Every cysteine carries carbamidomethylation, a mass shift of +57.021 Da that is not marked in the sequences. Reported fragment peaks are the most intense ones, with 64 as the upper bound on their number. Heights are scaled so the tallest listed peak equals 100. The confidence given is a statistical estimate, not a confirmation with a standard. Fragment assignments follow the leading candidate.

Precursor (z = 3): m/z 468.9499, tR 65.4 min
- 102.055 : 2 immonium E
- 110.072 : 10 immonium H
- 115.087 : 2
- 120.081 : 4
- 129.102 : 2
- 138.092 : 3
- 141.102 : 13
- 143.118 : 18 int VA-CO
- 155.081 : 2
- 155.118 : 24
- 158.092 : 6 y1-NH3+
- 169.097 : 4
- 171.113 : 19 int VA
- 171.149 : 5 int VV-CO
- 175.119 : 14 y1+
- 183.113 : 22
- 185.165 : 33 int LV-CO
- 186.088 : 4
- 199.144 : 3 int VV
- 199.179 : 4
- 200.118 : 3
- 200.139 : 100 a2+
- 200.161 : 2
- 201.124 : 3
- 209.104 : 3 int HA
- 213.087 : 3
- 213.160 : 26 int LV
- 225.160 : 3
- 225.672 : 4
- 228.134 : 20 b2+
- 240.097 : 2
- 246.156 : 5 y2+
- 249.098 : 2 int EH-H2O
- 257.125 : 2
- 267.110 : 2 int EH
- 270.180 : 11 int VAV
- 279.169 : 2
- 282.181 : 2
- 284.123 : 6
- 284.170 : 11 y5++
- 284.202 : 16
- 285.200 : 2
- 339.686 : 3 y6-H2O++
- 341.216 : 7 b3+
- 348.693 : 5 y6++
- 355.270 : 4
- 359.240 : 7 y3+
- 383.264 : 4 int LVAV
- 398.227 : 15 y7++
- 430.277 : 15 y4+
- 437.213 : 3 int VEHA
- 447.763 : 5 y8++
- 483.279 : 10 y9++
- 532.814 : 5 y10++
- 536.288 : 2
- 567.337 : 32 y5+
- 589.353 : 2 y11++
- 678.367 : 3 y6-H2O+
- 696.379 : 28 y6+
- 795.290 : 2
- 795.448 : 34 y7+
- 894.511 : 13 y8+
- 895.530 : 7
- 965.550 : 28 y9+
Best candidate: NILVAVVEHALAR
Confidence: 99%
Calculated mass: 1403.8249 Da
Precursor mass error: +2.1 ppm
Matched intensity: 77%
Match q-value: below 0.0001
Neutral mass: 1403.828 Da

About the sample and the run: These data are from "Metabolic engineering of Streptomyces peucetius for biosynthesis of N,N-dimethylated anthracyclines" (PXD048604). In terms of species, the sample is from Streptomyces peucetius subsp. caesius. Proteins were proteolysed with trypsin. Instrument = Q Exactive HF; fragmentation = HCD.